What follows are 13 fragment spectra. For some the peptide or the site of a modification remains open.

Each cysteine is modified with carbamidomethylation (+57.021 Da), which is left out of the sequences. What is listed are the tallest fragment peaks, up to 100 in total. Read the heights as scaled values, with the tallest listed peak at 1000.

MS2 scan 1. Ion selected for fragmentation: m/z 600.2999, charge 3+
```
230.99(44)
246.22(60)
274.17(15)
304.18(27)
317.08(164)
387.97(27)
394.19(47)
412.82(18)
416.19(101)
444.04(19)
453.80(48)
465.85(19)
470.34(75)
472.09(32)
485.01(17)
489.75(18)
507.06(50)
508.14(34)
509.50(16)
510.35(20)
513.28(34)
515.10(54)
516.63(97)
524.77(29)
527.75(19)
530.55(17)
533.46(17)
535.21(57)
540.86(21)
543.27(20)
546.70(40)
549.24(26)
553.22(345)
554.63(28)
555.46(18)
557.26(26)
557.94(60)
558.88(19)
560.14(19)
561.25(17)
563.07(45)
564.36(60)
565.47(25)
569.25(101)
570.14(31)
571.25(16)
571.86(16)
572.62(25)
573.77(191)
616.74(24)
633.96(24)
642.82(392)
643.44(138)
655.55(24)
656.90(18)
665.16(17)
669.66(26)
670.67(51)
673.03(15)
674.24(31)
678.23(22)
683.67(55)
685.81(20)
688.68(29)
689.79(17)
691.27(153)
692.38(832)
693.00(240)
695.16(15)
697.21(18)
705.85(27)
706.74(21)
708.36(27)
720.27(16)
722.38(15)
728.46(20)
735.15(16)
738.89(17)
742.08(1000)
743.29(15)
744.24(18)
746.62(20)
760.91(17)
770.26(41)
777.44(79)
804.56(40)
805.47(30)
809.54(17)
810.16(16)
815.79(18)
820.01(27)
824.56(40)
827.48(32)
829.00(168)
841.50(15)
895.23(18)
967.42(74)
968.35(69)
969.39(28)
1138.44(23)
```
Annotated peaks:
416.19: y3
535.21: y10++
742.08: y15++
317.08: b3
692.38: b15++
Proposed peptide: MGQGSPGDALVPSGEQLR
Conf.: uncertain

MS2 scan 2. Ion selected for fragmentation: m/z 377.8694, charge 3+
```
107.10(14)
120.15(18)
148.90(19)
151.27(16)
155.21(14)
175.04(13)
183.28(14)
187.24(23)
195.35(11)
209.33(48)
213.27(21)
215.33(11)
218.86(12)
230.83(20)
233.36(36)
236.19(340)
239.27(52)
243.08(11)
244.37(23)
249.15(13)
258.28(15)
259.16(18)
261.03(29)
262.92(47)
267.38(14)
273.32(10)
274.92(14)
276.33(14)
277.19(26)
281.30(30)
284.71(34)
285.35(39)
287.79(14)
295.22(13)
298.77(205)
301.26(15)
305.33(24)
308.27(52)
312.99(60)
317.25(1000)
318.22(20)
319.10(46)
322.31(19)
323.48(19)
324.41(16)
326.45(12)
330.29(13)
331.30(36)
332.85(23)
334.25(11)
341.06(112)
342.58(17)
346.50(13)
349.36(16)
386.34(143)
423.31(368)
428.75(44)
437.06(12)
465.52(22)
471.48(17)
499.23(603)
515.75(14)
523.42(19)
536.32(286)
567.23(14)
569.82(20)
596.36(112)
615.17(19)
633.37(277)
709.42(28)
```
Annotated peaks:
423.31: y3
536.32: y4
633.37: y5
317.25: y5++
239.27: b2
386.34: b3
499.23: b4
596.36: b5
298.77: b5++
709.42: b6
428.75: b7++
308.27: y5-H2O++
Proposed peptide: THFLPLM[+15.9949]EK
Conf.: secure
PTMs: oxidation on M7 | Molecular formula: C52H82N12O14S | Error: +6.1 ppm | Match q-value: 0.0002 | Protein: Ryanodine receptor 2 (Ryr2, E9Q401) | Order not shown by the fragments: T1-H2, E8-K9

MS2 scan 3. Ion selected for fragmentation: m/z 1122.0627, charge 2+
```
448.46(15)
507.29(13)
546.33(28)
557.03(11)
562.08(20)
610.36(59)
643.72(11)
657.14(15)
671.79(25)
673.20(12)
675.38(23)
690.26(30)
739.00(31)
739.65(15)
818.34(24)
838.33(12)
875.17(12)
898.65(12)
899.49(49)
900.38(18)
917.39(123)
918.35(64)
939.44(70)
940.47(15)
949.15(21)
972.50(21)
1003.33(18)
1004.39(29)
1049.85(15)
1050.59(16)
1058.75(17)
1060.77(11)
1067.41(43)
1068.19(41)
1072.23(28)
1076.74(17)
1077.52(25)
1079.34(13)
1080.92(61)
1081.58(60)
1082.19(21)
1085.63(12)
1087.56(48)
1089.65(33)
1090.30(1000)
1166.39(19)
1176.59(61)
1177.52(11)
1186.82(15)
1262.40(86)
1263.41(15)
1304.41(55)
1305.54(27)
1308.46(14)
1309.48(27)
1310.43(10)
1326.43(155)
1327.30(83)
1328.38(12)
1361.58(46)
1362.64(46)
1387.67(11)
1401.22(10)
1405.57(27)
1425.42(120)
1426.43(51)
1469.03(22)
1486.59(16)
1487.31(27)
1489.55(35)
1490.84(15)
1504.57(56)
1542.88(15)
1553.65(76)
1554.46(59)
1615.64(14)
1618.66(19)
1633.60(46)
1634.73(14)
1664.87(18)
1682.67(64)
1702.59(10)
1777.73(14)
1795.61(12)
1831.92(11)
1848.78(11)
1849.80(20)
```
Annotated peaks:
610.36: y6
939.44: y9
1067.41: y10
1326.43: y12
1425.42: y13
1553.65: y14
1682.67: y15
949.15: y17++
690.26: b6
818.34: b7
917.39: b8
1077.52: b9
1176.59: b10
1304.41: b11
1405.57: b12
1504.57: b13
1633.60: b14
1309.48: y12-NH3
899.49: b8-H2O
918.35: b8 13C
940.47: y9 13C
1177.52: b10 13C
1305.54: b11 13C
1310.43: y12-NH3 13C
1327.30: y12 13C
1426.43: y13 13C
1554.46: y14 13C
1634.73: b14 13C
Proposed peptide: FAQTLEKVCVQTVESGAM[+15.9949]TK
Conf.: secure
PTMs: oxidation on M18 | Molecular formula: C95H159N25O33S2 | Error: +6.0 ppm | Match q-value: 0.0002 | Protein: Isocitrate dehydrogenase [NADP], mitochondrial (Idh2, P54071) | Order not shown by the fragments: F1-Q3, T4-L5, S15-K20

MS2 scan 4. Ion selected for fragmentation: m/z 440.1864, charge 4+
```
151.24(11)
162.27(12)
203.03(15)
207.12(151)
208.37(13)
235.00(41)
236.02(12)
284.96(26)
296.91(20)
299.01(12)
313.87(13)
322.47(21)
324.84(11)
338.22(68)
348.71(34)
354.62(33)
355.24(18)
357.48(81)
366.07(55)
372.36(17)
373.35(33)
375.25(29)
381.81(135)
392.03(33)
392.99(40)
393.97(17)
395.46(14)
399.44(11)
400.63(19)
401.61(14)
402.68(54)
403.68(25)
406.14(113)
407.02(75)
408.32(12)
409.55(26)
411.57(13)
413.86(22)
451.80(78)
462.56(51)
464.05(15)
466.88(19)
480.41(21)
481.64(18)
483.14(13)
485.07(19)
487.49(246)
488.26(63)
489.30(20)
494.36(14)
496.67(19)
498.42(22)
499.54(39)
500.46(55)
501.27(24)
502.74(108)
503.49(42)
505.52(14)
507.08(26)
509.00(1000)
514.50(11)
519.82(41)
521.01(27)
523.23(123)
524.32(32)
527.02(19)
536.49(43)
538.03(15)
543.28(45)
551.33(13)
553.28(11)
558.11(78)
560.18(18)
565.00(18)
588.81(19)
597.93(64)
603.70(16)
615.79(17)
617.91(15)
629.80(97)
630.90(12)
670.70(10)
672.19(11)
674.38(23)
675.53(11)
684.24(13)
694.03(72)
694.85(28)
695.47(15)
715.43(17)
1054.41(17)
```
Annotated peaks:
406.14: y3
357.48: y5++
629.80: y9++
694.03: y10++
509.00: y11+++
235.00: b2
523.23: b8++
502.74: y11-H2O+++
207.12: a2
Proposed peptide: SFHKTCFHCM[+15.9949]ACR
Conf.: probable
PTMs: oxidation on M10 | Molecular formula: C72H108N24O20S4 | Error: +6.3 ppm | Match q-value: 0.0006 | Protein: Cysteine and glycine-rich protein 3 (Csrp3, P50462) | Order not shown by the fragments: S1-F2, T5-H8, C9-M10, A11-R13

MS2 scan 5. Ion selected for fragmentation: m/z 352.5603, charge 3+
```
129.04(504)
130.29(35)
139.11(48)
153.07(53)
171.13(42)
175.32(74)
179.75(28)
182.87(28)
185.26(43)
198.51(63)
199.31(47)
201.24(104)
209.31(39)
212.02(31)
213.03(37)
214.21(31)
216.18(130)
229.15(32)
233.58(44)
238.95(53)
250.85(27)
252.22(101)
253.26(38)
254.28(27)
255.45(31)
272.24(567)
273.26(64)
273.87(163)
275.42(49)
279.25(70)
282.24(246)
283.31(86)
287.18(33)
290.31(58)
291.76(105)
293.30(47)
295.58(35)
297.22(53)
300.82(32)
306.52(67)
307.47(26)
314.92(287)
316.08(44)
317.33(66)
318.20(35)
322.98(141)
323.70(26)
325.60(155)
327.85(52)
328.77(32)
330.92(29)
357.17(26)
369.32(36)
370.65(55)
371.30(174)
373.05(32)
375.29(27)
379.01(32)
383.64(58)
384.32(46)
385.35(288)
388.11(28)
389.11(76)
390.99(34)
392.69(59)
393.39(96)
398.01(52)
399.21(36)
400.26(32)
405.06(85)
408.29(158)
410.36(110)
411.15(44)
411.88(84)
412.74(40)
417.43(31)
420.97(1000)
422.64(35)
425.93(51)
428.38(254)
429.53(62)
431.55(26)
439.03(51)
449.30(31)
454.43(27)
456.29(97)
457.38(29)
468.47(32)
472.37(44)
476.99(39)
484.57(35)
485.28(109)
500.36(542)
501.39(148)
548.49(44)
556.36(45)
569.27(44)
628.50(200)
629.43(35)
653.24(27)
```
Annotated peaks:
272.24: y2
385.35: y3
500.36: y4
628.50: y5
314.92: y5++
371.30: y6++
420.97: y7++
485.28: y8++
216.18: b2
428.38: b4
411.88: y7-H2O++
410.36: b4-H2O
429.53: b4 13C
501.39: y4 13C
629.43: y5 13C
Proposed peptide: SKVLKDLPR
Conf.: secure
PTMs: none | Molecular formula: C47H86N14O13 | Error: +8.7 ppm | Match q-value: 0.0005 | Order not shown by the fragments: P8-R9

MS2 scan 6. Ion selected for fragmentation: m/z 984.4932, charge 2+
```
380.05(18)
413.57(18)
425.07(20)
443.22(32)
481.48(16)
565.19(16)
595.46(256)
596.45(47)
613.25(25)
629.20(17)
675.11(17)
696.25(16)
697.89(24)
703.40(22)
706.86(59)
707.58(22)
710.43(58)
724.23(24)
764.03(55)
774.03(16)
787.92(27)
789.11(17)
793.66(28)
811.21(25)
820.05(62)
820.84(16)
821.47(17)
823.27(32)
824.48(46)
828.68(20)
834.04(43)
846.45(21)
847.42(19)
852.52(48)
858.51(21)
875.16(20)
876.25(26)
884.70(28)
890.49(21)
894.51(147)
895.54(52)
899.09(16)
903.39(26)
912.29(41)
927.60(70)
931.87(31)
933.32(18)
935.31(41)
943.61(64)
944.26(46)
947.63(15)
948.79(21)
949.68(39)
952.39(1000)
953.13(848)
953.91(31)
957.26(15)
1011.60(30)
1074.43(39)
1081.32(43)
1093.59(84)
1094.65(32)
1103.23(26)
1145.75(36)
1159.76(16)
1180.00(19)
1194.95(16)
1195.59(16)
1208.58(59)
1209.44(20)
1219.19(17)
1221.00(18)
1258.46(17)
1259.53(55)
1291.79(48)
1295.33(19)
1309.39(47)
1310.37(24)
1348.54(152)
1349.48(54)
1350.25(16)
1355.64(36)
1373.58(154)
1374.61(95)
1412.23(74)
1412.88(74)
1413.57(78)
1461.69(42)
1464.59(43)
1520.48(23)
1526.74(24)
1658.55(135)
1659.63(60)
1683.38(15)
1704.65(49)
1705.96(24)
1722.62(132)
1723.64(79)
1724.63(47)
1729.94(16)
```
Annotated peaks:
710.43: y6
823.27: y7
894.51: y8
1093.59: y10
1208.58: y11
706.86: y13++
820.05: y15++
443.22: b4
613.25: b6
1074.43: b10
1145.75: b11
1373.58: b13
1722.62: b16
1705.96: b16-NH3
595.46: y5 or b6-H2O
895.54: y8 13C
1094.65: y10 13C
1209.44: y11 13C
1374.61: b13 13C
1723.64: b16 13C
Proposed peptide: ISELLGM[+15.9949]DKAALDFSDAR
Conf.: secure
PTMs: oxidation on M7 | Molecular formula: C84H138N22O30S | Error: +2.5 ppm | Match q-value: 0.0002 | Protein: Ryanodine receptor 2 (Ryr2, E9Q401) | Order not shown by the fragments: I1-E3, K9-A10, F14-D16, A17-R18

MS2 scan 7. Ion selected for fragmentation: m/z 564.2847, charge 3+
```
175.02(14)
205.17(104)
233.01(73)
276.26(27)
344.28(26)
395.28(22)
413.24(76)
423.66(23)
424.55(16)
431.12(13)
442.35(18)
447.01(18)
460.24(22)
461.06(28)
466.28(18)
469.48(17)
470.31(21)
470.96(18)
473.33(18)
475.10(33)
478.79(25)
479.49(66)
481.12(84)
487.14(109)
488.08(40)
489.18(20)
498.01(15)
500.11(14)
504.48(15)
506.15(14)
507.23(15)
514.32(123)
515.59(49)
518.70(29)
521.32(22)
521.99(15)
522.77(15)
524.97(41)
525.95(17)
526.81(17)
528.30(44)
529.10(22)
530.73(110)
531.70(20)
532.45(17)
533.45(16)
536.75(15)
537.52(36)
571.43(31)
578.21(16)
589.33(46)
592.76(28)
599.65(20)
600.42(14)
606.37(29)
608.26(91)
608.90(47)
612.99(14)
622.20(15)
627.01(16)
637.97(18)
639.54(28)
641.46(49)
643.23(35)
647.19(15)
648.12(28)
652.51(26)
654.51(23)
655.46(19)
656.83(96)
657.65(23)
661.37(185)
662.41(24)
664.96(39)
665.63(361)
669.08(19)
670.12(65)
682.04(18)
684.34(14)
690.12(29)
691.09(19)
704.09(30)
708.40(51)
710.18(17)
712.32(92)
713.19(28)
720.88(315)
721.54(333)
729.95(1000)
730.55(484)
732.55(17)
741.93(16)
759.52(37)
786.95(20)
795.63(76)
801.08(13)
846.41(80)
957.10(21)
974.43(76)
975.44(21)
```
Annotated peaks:
276.26: y2
413.24: y3
514.32: y4
661.37: y5
846.41: y7
974.43: y8
608.26: y10++
665.63: y11++
729.95: y12++
487.14: y12+++
530.73: y13+++
233.01: b2
708.40: b12++
720.88: y12-H2O++
481.12: y12-H2O+++
205.17: a2
656.83: y11-NH3++ or y11-H2O++
662.41: y5 13C
975.44: y8 13C
Proposed peptide: TMENLKQGQFTHTR
Conf.: secure
PTMs: none | Molecular formula: C71H115N23O23S | Error: +3.9 ppm | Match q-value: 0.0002 | Protein: Ryanodine receptor 2 (Ryr2, E9Q401) | Order not shown by the fragments: L5-K6, G8-Q9, T13-R14

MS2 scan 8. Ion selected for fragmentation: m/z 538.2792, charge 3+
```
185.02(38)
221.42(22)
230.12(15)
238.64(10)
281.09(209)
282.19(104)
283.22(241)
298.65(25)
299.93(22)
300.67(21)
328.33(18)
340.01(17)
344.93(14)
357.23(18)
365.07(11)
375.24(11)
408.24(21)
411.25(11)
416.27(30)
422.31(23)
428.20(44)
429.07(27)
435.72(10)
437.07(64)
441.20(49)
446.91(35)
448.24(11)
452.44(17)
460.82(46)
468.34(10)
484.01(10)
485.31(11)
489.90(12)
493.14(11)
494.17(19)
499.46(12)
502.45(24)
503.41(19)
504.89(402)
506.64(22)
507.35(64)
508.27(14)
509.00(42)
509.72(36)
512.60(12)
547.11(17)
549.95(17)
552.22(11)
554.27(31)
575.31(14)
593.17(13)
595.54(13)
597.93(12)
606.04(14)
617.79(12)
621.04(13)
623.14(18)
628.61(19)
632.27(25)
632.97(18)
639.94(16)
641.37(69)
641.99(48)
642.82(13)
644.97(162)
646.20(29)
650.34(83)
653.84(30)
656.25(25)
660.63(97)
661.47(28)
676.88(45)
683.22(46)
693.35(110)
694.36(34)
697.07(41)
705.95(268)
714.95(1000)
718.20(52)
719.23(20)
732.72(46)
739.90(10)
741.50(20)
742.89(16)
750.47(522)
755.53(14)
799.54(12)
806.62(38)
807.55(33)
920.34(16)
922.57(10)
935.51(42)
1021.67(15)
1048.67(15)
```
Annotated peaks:
408.24: y3
507.35: y4
693.35: y5
806.62: y6
935.51: y7
650.34: y10++
714.95: y11++
750.47: y12++
185.02: b2
428.20: b4
460.82: b8++
676.88: b11++
705.95: y11-H2O++
508.27: y4 13C
694.36: y5 13C
Proposed peptide: LAENIHELWVM[+15.9949]NK
Conf.: secure
PTMs: oxidation on M11 | Molecular formula: C72H113N19O21S | Error: +4.9 ppm | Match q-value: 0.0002 | Protein: Ryanodine receptor 2 (Ryr2, E9Q401) | Order not shown by the fragments: I5-H6, N12-K13

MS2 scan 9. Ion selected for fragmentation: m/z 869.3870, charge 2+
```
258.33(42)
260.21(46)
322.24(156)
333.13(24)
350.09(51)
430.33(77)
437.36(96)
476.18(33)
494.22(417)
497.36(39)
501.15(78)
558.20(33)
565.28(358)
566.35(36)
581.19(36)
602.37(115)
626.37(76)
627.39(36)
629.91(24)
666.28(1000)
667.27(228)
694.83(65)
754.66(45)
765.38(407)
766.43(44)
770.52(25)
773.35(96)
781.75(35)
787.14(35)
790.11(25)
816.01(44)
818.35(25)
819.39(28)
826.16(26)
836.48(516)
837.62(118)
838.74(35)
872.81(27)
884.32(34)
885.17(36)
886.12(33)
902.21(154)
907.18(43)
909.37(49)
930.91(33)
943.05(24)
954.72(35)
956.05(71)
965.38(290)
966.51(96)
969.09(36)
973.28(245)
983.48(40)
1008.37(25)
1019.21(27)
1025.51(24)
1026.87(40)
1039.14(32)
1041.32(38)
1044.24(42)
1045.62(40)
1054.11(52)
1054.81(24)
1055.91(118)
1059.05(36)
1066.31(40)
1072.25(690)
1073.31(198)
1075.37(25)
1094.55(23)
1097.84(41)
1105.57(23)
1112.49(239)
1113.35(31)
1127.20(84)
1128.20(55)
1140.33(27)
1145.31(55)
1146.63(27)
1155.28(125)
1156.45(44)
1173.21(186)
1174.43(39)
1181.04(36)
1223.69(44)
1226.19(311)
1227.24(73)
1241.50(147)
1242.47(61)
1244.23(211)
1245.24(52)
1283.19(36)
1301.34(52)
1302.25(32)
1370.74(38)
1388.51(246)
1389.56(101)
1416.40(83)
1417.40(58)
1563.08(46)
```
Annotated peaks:
437.36: y3
494.22: y4
565.28: y5
666.28: y6
765.38: y7
836.48: y8
965.38: y9
1112.49: y10
1241.50: y11
1388.51: y12
350.09: b2
497.36: b3
626.37: b4
773.35: b5
902.21: b6
973.28: b7
1072.25: b8
1416.40: b12
476.18: y4-H2O
818.35: y8-H2O
819.39: y8-NH3
1094.55: y10-H2O
884.32: b6-H2O
322.24: y2 or a2
566.35: y5 13C
627.39: b4 13C
667.27: y6 13C
766.43: y7 13C
837.62: y8 13C
966.51: y9 13C
1073.31: b8 13C
1113.35: y10 13C
1242.47: y11 13C
1389.56: y12 13C
1417.40: b12 13C
Proposed peptide: WYFEFEAVTAGDM[+15.9949]R
Conf.: secure
PTMs: oxidation on M13 | Molecular formula: C80H108N18O24S | Error: +5.2 ppm | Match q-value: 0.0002 | Protein: Ryanodine receptor 2 (Ryr2, E9Q401) | Order not shown by the fragments: W1-Y2, M13-R14

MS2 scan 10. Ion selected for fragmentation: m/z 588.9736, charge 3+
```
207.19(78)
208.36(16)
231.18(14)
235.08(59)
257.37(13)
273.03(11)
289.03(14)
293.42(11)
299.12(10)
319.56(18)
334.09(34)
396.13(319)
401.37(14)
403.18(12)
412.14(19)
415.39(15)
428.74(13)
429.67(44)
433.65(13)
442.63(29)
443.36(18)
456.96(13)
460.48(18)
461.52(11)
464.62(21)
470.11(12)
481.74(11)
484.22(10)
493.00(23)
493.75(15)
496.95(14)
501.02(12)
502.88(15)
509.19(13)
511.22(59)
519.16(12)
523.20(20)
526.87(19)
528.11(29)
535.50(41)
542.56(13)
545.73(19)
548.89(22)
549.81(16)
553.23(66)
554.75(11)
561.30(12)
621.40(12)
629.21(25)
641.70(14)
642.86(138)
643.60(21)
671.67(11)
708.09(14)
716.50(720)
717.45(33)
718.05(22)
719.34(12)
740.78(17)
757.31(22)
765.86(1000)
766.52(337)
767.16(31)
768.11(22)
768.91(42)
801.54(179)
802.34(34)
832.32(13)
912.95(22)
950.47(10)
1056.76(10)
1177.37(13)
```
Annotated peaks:
642.86: y11++
716.50: y12++
765.86: y13++
511.22: y13+++
801.54: y14++
235.08: b2
334.09: b3
207.19: a2
Proposed peptide: YAVFDLAEGKSYVFR
Conf.: secure
PTMs: none | Molecular formula: C84H121N19O23 | Error: +6.1 ppm | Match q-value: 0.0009 | Protein: Myomesin 2 (Myom2, Q14BI5) | Order not shown by the fragments: D5-R15

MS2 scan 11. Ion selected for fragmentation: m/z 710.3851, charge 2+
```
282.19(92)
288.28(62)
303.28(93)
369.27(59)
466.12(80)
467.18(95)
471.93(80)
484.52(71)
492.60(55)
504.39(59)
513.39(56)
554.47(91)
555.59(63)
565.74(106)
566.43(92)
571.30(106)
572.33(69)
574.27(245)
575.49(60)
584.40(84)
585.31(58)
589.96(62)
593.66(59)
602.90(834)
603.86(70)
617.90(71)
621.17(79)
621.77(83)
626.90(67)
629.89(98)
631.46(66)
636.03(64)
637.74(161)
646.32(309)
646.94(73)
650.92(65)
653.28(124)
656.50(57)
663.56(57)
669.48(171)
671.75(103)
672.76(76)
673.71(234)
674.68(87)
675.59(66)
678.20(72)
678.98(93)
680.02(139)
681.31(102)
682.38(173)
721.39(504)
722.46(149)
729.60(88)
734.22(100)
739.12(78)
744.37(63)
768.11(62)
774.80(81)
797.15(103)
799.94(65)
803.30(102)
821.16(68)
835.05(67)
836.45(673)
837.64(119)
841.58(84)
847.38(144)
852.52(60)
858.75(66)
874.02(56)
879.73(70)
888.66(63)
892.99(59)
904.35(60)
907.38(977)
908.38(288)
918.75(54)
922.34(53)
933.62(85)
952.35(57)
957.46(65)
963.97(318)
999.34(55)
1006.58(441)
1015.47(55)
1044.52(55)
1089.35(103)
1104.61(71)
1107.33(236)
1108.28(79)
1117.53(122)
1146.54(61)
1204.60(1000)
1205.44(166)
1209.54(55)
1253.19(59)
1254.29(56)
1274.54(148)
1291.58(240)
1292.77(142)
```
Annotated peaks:
288.28: y2
574.27: y5
721.39: y6
836.45: y7
907.38: y8
1006.58: y9
554.47: y10++
1204.60: y11
602.90: y11++
1291.58: y12
646.32: y12++
513.39: b5
584.40: b6
467.18: b9++
681.31: b7-H2O
682.38: b7-NH3
722.46: y6 13C
837.64: y7 13C
908.38: y8 13C
1205.44: y11 13C
1292.77: y12 13C
Proposed peptide: KSPTVADFSAQIR
Conf.: secure
PTMs: none | Molecular formula: C62H102N18O20 | Error: +2.7 ppm | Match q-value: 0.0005 | Protein: Cullin-associated NEDD8-dissociated protein 2 (Cand2, Q6ZQ73) | Order not shown by the fragments: A10-Q11, I12-R13

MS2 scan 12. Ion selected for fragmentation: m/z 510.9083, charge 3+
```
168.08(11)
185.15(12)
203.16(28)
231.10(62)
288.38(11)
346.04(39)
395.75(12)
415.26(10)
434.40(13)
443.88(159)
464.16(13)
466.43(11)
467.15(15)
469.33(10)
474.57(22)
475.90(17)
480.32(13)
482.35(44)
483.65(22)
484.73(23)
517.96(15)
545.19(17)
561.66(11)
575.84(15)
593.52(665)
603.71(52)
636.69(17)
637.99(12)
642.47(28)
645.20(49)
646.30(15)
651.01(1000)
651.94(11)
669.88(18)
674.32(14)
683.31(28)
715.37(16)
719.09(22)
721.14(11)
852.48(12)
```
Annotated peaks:
443.88: y7++
593.52: y10++
651.01: y11++
231.10: b2
346.04: b3
645.20: b6
203.16: a2
646.30: b6 13C
Proposed peptide: TEDPSDPERTVER
Conf.: probable
PTMs: none | Molecular formula: C61H99N19O27 | Error: +4.8 ppm | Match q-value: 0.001 | Protein: Ryanodine receptor 2 (Ryr2, E9Q401) | Order not shown by the fragments: T1-E2, P4-D6, P7-R13

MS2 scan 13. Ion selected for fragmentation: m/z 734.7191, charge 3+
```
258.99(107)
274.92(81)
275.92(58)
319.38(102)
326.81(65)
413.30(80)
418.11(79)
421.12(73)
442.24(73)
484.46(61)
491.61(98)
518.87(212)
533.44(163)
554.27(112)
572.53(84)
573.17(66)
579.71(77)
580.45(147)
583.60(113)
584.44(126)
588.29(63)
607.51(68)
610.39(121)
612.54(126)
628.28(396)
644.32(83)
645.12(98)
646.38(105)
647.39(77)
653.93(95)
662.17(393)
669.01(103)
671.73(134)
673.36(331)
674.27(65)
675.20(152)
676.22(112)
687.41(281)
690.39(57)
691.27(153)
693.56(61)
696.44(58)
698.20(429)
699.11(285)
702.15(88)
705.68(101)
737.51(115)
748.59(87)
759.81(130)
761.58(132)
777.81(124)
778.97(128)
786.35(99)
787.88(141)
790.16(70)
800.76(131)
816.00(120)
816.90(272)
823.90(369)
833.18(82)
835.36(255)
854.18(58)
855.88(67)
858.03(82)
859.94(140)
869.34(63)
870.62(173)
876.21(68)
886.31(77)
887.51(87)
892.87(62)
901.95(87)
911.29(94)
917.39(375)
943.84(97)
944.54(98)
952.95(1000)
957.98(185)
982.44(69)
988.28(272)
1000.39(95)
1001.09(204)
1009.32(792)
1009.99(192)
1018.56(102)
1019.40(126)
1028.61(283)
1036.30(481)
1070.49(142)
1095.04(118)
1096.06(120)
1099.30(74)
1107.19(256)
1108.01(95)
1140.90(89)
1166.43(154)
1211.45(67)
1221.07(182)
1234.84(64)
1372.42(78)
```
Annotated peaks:
418.11: y4
646.38: y6
876.21: y8
1036.30: y9
1107.19: y10
554.27: y10++
787.88: y14++
859.94: y16++
917.39: y17++
952.95: y18++
1009.32: y19++
673.36: y19+++
628.28: b7
869.34: b9
982.44: b10
491.61: b10++
1166.43: b12
835.36: b16++
892.87: b17++
1028.61: b20++
778.97: b15++ or y14-H2O++
1108.01: y10 13C
Proposed peptide: ALIADSGLKILACDDLDEAAK
Conf.: secure
PTMs: only the fixed ones | Molecular formula: C94H160N24O34S | Error: +4.8 ppm | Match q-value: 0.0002 | Protein: Succinate--CoA ligase [ADP-forming] subunit beta, mitochondrial (Sucla2, Q9Z2I9) | Order not shown by the fragments: A1-L2, S6-G7, L8-K9, E18-A20

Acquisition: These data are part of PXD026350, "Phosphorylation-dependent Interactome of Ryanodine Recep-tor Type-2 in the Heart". Biological source: Mus musculus. Experimental condition: material: heart ventricle lysate. The proteins were cleaved with trypsin. Run on LTQ Orbitrap Discovery, fragmented with CID. Fragment tolerance: 0.5 m/z.